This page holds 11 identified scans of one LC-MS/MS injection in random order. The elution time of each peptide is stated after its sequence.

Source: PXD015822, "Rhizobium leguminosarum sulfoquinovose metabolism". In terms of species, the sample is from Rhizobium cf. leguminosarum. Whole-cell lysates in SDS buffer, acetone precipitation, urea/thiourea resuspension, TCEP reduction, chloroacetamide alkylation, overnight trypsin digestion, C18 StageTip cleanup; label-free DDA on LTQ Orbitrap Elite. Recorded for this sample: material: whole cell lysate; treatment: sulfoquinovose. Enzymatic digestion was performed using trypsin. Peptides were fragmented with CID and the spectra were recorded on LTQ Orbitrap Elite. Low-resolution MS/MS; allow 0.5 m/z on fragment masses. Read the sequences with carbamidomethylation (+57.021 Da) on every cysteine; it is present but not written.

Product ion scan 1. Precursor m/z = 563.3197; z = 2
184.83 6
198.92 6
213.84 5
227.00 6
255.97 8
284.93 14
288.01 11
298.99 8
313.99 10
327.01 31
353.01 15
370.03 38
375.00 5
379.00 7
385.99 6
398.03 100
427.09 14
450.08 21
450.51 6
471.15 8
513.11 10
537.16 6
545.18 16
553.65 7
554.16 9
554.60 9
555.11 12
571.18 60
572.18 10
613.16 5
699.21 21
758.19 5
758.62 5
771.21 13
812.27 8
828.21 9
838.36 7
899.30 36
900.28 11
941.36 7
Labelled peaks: b2 at 184.83, y2 at 288.01, b3 at 313.99, y3-NH3 at 385.99, b4 at 427.09, y8 2+ at 471.15, b5-H2O at 537.16, b5 at 555.11, y5 at 571.18, y5 isotope at 572.18, y6 at 699.21, y7 at 812.27, b8 at 838.36, y8 at 941.36
Likeliest peptide: LAELQPADLR
Estimated confidence: high, 90%
Alternative assignments: -
tR = 47.0 min

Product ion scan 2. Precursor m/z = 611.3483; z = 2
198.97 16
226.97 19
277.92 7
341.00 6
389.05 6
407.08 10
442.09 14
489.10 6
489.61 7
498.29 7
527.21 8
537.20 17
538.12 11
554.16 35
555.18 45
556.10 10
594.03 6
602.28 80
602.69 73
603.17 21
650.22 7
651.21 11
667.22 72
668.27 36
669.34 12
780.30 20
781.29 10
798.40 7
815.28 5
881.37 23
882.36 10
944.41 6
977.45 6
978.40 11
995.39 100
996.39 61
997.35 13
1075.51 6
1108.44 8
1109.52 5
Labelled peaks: a2 at 198.97, b2 at 226.97, y2 at 277.92, b3 at 341.00, y3-H2O at 389.05, y3 at 407.08, b4 at 442.09, y8-H2O 2+ at 489.10, y8 2+ at 498.29, a5 at 527.21, b5-H2O at 537.20, y4 at 554.16, b5 at 555.18, b5 isotope at 556.10, precursor-H2O 2+ at 602.28, b6-NH3 at 651.21, y5 at 667.22, y6 at 780.30, y6 isotope at 781.29, b7-NH3 at 798.40, b7 at 815.28, y7 at 881.37, y7 isotope at 882.36, b8 at 944.41, y8-H2O at 977.45, y8-NH3 at 978.40, y8 at 995.39, y8 isotope at 996.39, b9 at 1075.51, y9 at 1108.44, y9 isotope at 1109.52
Likeliest peptide: ILNTLLFEMK
Estimated confidence: very high, 99%
Alternative assignments: -
tR = 84.8 min

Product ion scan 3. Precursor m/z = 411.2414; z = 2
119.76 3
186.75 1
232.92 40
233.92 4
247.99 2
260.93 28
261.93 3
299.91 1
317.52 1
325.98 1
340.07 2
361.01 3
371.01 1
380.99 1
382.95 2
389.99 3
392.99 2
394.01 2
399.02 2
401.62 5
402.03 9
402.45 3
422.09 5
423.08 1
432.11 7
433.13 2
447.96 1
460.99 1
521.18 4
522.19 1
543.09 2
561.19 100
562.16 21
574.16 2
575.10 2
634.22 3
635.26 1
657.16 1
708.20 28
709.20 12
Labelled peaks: a2 at 232.92, b2 at 260.93, y3 at 361.01, b3 at 389.99, precursor-H2O 2+ at 402.03, y4 at 432.11, y5-H2O at 543.09, y5 at 561.19, y5 isotope at 562.16, b5 at 574.16, y6 at 708.20, y6 isotope at 709.20
Likeliest peptide: IFEALTK
Estimated confidence: high, 95%
Alternative assignments: -
tR = 41.9 min

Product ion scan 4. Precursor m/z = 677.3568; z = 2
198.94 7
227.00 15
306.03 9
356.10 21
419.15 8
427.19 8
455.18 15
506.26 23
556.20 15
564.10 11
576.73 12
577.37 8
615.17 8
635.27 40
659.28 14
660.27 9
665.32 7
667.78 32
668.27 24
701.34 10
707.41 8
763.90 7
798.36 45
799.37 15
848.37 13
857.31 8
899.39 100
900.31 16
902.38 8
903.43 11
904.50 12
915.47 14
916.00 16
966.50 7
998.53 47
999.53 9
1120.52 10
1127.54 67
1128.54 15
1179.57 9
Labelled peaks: b2 at 227.00, y2 at 306.03, b3 at 356.10, y3 at 419.15, a4 at 427.19, b4 at 455.18, y4 at 506.26, b5 at 556.20, y5 at 635.27, precursor-H2O 2+ at 668.27, b6-H2O at 701.34, y6 at 798.36, y6 isotope at 799.37, b7 at 848.37, y7 at 899.39, y7 isotope at 900.31, y8 at 998.53, y8 isotope at 999.53, y9 at 1127.54, y9 isotope at 1128.54, b10 at 1179.57
Likeliest peptide: LLEVTYESLMR
Estimated confidence: very high, 99%
Alternative assignments: -
tR = 77.7 min

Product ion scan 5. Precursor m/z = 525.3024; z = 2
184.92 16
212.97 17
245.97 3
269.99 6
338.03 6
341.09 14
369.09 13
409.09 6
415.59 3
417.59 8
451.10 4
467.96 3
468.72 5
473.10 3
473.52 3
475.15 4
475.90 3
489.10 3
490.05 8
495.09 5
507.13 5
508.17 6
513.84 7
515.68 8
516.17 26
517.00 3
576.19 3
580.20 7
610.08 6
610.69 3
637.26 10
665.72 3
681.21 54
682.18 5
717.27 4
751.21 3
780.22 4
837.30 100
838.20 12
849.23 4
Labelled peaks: a2 at 184.92, b2 at 212.97, b3 at 269.99, y2 at 338.03, y5 2+ or a4 at 341.09, b4 at 369.09, y3 at 451.10, y8 2+ at 468.72, precursor-H2O 2+ at 516.17, y4 at 580.20, y5 at 681.21, y5 isotope at 682.18, y6 at 780.22, y7 at 837.30, y7 isotope at 838.20
Likeliest peptide: LVGVTEIYR
Estimated confidence: very high, 99%
Alternative assignments: -
tR = 51.2 min

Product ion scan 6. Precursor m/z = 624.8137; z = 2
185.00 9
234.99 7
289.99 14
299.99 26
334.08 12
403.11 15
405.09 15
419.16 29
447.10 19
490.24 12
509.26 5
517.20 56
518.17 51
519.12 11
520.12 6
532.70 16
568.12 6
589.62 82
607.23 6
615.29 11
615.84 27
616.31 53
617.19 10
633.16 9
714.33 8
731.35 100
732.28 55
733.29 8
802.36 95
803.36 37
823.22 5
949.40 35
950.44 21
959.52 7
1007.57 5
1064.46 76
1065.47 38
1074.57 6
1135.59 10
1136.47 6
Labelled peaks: b2 at 185.00, y2 at 289.99, b3 at 299.99, y3 at 403.11, a4 at 419.16, b4 at 447.10, a5 at 490.24, y4 at 517.20, y9 2+ at 532.70, y10 2+ at 568.12, b6-H2O at 615.29, precursor-H2O 2+ at 615.84, y5 at 616.31, y5 isotope at 617.19, b6 at 633.16, b7-H2O or y6-NH3 at 714.33, y6 at 731.35, y7 at 802.36, y7 isotope at 803.36, y8 at 949.40, y8 isotope at 950.44, b9 at 959.52, y9 at 1064.46, y9 isotope at 1065.47, b10 at 1074.57, y10 at 1135.59, y10 isotope at 1136.47
Likeliest peptide: IADFADVNLDR
Estimated confidence: very high, 99%
Alternative assignments: -
tR = 61.2 min

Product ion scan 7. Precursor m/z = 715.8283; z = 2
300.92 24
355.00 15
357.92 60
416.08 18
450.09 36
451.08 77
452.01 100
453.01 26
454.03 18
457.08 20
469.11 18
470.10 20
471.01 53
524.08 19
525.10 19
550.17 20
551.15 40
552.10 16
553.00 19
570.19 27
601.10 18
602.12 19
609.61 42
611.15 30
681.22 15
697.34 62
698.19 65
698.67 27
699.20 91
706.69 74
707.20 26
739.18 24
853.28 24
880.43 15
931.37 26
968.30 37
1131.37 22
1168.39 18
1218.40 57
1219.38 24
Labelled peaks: y4 at 524.08, a5 at 550.17, y11 2+ at 609.61, y5 at 611.15, precursor-H2O 2+ at 706.69, y7 at 739.18, y8 at 853.28, y9 at 968.30, y10 at 1131.37, y11 at 1218.40, y11 isotope at 1219.38
Likeliest peptide: VLSYDNGASAYDR
Estimated confidence: very high, 99%
Alternative assignments: -
tR = 34.9 min

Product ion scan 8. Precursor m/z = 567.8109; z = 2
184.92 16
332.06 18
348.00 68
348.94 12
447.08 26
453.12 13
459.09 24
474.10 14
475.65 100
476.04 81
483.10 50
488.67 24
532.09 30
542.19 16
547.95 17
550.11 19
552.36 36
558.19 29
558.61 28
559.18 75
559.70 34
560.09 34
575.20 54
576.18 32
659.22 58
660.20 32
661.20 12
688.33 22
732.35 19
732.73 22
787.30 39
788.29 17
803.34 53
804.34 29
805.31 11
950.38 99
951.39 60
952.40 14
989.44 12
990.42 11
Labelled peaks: b2 at 184.92, b3 at 332.06, y3 at 348.00, b4 at 447.08, y4-NH3 at 459.09, y8 2+ at 475.65, y4 at 476.04, y9 2+ or a5 at 532.09, b5-H2O at 542.19, y5-NH3 at 558.19, precursor-H2O 2+ at 558.61, precursor-NH3 2+ at 559.70, y5 at 575.20, b6 at 659.22, b6 isotope at 660.20, y6 at 688.33, b7 at 787.30, b7 isotope at 788.29, y7 at 803.34, y7 isotope at 804.34, y8 at 950.38, y8 isotope at 951.39
Likeliest peptide: ALFDIVQSNK
Estimated confidence: very high, 99%
Alternative assignments: -
tR = 62.3 min

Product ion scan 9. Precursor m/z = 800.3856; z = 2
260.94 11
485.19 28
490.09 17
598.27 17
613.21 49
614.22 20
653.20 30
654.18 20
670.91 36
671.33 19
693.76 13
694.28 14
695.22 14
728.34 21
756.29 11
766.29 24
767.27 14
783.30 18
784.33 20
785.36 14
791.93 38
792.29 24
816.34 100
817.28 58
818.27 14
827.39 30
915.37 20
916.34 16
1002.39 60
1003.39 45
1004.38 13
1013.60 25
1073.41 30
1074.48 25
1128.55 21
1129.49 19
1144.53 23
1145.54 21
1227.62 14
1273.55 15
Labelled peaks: y4 at 490.09, b6 at 598.27, y5 at 653.20, y12 2+ at 694.28, b8-H2O at 766.29, b8-H2O isotope at 767.27, b8 at 784.33, precursor-NH3 2+ at 792.29, y6 at 816.34, y6 isotope at 817.28, y7 at 915.37, y8 at 1002.39, y8 isotope at 1003.39, y9 at 1073.41, y9 isotope at 1074.48, y10 at 1144.53, y10 isotope at 1145.54, y11 at 1273.55
Likeliest peptide: VNLEAASVYYDEAR
Estimated confidence: very high, 99%
Alternative assignments: -
tR = 60.6 min

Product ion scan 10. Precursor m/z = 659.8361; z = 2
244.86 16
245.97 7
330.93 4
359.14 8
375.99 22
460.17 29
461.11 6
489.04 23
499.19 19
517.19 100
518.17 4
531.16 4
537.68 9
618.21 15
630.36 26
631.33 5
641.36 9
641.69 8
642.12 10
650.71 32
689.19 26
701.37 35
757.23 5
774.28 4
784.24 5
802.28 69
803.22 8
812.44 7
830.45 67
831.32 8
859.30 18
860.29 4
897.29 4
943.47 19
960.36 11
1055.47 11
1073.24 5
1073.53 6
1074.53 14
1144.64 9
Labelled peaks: b2 at 244.86, y3 at 359.14, b3 at 375.99, y4 at 460.17, b4 at 489.04, y5-H2O at 499.19, y5 at 517.19, y5 isotope at 518.17, y10 2+ at 537.68, b5 at 618.21, y6 at 630.36, y6 isotope at 631.33, precursor-H2O 2+ at 650.71, b6 at 689.19, y7 at 701.37, a7 at 774.28, b7-H2O at 784.24, b7 at 802.28, b7 isotope at 803.22, y8-H2O at 812.44, y8 at 830.45, b8 at 859.30, b8 isotope at 860.29, y9 at 943.47, b9 at 960.36, b10-H2O at 1055.47, b10 at 1073.53, y10 at 1074.53, b11 at 1144.64
Likeliest peptide: DEMIEALGTIAR
Estimated confidence: very high, 99%
Alternative assignments: -
tR = 81.8 min

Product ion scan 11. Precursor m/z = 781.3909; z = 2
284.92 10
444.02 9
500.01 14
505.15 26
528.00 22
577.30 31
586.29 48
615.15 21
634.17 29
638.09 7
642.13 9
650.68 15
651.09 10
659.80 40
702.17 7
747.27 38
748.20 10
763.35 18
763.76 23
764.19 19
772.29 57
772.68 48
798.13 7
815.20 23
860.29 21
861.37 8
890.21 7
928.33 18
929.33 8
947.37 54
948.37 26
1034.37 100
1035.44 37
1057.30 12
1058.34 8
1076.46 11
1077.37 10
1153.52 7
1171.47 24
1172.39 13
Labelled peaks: a4 at 500.01, y5 at 505.15, b4 at 528.00, y11-H2O 2+ at 577.30, y11 2+ at 586.29, b5 at 615.15, y6 at 634.17, y12-H2O 2+ at 650.68, y12 2+ at 659.80, b6 at 702.17, y7 at 747.27, y7 isotope at 748.20, precursor-H2O 2+ at 772.29, b7-NH3 at 798.13, b7 at 815.20, y8 at 860.29, y8 isotope at 861.37, b8 at 928.33, y9 at 947.37, y9 isotope at 948.37, y10 at 1034.37, y10 isotope at 1035.44, b9 at 1057.30, b9 isotope at 1058.34, y11-H2O at 1153.52, y11 at 1171.47, y11 isotope at 1172.39
Likeliest peptide: GWFHSSLLESAATR
Estimated confidence: very high, 99%
Alternative assignments: -
tR = 62.2 min